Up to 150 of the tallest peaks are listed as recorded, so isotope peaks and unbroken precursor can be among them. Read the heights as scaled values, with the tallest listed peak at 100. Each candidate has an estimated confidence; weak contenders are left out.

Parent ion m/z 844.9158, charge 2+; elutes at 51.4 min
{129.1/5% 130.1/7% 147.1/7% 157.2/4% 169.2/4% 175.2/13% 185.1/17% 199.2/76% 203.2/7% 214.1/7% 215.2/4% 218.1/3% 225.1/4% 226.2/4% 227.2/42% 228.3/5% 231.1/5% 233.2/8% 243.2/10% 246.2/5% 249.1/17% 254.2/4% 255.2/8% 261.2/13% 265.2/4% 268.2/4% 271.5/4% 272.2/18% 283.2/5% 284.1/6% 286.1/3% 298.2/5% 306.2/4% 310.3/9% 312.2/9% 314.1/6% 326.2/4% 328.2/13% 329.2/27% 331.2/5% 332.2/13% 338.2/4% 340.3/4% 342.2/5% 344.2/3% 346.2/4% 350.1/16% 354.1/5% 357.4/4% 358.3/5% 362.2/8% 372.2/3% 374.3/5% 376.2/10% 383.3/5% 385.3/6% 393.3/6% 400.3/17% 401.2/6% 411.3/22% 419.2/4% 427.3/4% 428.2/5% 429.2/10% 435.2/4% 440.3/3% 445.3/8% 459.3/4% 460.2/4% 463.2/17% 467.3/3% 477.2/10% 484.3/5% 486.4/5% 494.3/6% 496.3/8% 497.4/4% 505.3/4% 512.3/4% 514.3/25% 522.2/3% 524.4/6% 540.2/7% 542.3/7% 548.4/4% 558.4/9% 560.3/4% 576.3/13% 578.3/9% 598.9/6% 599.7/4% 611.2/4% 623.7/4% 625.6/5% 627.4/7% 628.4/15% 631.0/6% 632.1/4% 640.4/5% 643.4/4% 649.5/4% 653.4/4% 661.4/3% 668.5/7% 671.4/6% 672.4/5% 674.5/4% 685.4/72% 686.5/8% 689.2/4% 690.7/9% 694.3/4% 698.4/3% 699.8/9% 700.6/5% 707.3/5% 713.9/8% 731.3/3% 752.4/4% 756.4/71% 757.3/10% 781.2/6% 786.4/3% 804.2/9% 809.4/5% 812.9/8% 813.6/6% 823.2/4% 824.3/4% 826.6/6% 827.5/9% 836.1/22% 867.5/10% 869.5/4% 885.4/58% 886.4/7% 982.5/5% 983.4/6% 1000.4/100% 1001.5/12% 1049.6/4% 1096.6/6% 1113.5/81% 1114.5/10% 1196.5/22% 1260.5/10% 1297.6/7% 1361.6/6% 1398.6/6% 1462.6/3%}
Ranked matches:
1. LITTM[Oxidation]LDEAGNNAGPR | 99%
Precursor mass error: -1.7 ppm; Bonds covered: 14 of 15; Source protein: Uncharacterized protein (SPN3US_0043, G5DED6); Location: 33-48; Taxon: Salmonella phage; Neutral mass: 1687.817 Da; Order not fixed by the main ion series: none
Peak labels: y1 = 175.2, y2 = 272.2, y3 = 329.2, y4 = 400.3, y5 = 514.3, y6 = 628.4, y7 = 685.4, y8 = 756.4, y9 = 885.4, y10 = 1000.4, y11 = 1113.5, y12 = 1260.5, y13 = 1361.6, y14 = 1462.6, b2 = 227.2, b3 = 328.2, b4 = 429.2, b5 = 576.3, y2-18 = 254.2, y3-17 = 312.2, y4-17 = 383.3, y5-18 = 496.3, y9-18 = 867.5, y10-18 = 982.5, y10-17 = 983.4, b3-18 = 310.3, b4-18 = 411.3, b5-18 = 558.4, b6-18 = 671.4, b7-18 = 786.4, a2 = 199.2, a6 = 661.4, p-18^2 = 836.1, y7 isotope = 686.5, y8 isotope = 757.3, y9 isotope = 886.4, y10 isotope = 1001.5, y11 isotope = 1114.5

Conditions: Organism of origin: Salmonella phage SPN3US. Conditions of this sample: material: cells; medium: M9CA medium with glucose. Proteins were proteolysed with trypsin. Which instrument? Orbitrap Fusion Lumos. Low-resolution MS/MS; allow 0.5 m/z on fragment masses.